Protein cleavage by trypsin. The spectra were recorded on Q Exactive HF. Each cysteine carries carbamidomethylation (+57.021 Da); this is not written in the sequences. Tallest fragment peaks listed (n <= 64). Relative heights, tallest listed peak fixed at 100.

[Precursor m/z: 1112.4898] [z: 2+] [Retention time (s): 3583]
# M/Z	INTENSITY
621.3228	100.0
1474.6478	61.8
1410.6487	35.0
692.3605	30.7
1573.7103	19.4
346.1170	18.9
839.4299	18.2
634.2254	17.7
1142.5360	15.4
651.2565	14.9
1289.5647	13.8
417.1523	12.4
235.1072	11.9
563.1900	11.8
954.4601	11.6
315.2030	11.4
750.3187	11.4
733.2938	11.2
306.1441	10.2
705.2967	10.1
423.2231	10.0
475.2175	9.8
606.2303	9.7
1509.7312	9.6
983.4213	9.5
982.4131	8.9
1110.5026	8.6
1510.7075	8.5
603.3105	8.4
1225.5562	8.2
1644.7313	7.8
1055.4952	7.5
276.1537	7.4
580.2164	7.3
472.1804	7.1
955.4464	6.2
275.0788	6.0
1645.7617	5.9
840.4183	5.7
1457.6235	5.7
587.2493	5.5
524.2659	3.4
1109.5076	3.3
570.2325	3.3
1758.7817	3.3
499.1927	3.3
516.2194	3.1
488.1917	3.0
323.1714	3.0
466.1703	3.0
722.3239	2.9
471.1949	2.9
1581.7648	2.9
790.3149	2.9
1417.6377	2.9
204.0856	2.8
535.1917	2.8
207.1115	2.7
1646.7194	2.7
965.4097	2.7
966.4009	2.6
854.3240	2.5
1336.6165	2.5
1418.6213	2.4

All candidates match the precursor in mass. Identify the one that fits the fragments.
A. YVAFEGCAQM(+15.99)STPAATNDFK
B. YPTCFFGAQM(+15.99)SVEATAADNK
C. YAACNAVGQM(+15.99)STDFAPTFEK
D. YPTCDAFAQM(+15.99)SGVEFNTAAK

The peptide is YAACNAVGQM(+15.99)STDFAPTFEK (C).

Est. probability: 99%
Assignments: a2 at 207.11, b2 at 235.11, int. CN at 275.08, y2 at 276.15, b3 at 306.14, int. ACN at 346.12, int. AACN at 417.15, y3 at 423.22, b4 at 466.17, int. PTFE at 475.22, y4 at 524.27, b5-NH3 at 563.19, b5 at 580.22, y5-H2O at 603.31, y5 at 621.32, b6-NH3 at 634.23, b6 at 651.26, y6 at 692.36, a7 at 722.32, b7-NH3 at 733.29, b7 at 750.32, b8-NH3 at 790.31, y7 at 839.43, y8 at 954.46, y9 at 1055.50, y10 at 1142.54, y11 at 1289.56, y13-CH4SO at 1410.65, y12 at 1417.64, y13-NH3 at 1457.62, y13 at 1474.65, y14 at 1573.71, y15 at 1644.73, y16 at 1758.78